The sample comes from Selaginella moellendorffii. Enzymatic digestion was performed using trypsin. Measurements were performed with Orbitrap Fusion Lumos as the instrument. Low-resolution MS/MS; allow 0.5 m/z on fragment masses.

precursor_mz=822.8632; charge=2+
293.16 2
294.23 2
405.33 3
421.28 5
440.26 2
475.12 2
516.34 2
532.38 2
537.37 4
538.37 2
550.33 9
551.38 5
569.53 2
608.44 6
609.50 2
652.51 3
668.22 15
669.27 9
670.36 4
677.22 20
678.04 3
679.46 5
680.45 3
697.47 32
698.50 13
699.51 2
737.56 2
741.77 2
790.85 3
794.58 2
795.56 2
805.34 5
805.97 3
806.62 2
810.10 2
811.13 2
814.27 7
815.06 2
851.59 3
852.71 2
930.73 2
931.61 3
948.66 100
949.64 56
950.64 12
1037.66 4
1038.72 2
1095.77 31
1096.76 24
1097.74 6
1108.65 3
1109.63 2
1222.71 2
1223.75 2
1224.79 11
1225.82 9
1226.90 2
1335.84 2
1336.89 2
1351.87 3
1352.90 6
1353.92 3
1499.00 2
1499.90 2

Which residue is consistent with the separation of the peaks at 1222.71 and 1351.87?
Spacing 129.16 -> glutamate (E), residue mass 129.04.

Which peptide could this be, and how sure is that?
{"YEQEFPNEANEFK": 0.99}

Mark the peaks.
293.16: b2 | 405.33: y3-H2O | 421.28: b3 | 475.12: y8²⁺ | 532.38: b4-H2O | 537.37: y4 | 538.37: y4 M+1 | 550.33: b4 | 608.44: y5 | 609.50: y5 M+1 | 668.22: y11-H2O²⁺ | 677.22: y11²⁺ | 679.46: b5-H2O | 697.47: b5 | 698.50: b5 M+1 | 737.56: y6 | 794.58: b6 | 814.27: precursor-H2O²⁺ | 851.59: y7 | 852.71: y7 M+1 | 931.61: y8-NH3 | 948.66: y8 | 949.64: y8 M+1 | 1037.66: b8 | 1038.72: b8 M+1 | 1095.77: y9 | 1096.76: y9 M+1 | 1108.65: b9 | 1109.63: b9 M+1 | 1222.71: b10 | 1223.75: b10 M+1 | 1224.79: y10 | 1225.82: y10 M+1 | 1351.87: b11 | 1352.90: y11 | 1353.92: y11 M+1

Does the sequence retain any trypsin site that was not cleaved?
None.

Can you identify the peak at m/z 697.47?
The peak at m/z 697.47 comes from b5, that is, the first 5 residues (YEQEF), charge 1+.

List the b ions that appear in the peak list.
b2, b3, b4, b5, b6, b8, b9, b10 and b11.

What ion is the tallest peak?
It is y8 at m/z 948.66: the last 8 residues (PNEANEFK), charge 1+.